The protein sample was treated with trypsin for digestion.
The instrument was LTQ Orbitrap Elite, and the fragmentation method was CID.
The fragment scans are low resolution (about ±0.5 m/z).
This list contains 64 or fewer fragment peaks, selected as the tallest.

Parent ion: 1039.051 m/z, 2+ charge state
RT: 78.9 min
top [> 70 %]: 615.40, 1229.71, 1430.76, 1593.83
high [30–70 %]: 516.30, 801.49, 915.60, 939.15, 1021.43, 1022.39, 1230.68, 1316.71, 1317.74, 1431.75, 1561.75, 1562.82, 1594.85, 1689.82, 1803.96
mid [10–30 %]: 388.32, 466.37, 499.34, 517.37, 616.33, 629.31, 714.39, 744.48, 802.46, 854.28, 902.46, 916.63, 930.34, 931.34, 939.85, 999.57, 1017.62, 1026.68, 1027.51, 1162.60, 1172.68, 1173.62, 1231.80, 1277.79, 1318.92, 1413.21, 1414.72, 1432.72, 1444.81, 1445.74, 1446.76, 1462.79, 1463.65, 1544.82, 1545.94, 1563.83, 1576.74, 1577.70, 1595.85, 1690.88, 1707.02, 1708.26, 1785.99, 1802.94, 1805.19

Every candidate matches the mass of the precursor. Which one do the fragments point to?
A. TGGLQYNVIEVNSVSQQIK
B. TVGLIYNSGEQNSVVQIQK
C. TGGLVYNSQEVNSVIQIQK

Selected: B, TVGLIYNSGEQNSVVQIQK. Matched b and y ions: 5 for A, 19 for B and 7 for C.

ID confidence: 99%
Annotation: y3+ = 388.32; b5-H2O+ = 466.37; y4-NH3+ = 499.34; y4+ = 516.30; y4+ isotope = 517.37; y5+ = 615.40; y5+ isotope = 616.33; b6-H2O+ = 629.31; y6+ = 714.39; b7-NH3+ = 744.48; y7+ = 801.49; y7+ isotope = 802.46; y8+ = 915.60; y8+ isotope = 916.63; y17++ = 939.15; b10-NH3+ = 1017.62; y9-NH3+ = 1026.68; b11+ = 1162.60; y10+ = 1172.68; y10+ isotope = 1173.62; y11+ = 1229.71; y11+ isotope = 1230.68; y12+ = 1316.71; y13+ = 1430.76; y13+ isotope = 1431.75; b14-H2O+ = 1444.81; b14-NH3+ = 1445.74; b14-NH3+ isotope = 1446.76; b14+ = 1462.79; b14+ isotope = 1463.65; b15-NH3+ = 1544.82; b15-NH3+ isotope = 1545.94; b15+ = 1561.75; y14-NH3+ = 1576.74; y14-NH3+ isotope = 1577.70; y14+ = 1593.83; y14+ isotope = 1594.85; b16+ = 1689.82; b16+ isotope = 1690.88; y15+ = 1707.02; b17-NH3+ = 1785.99; b17+ = 1802.94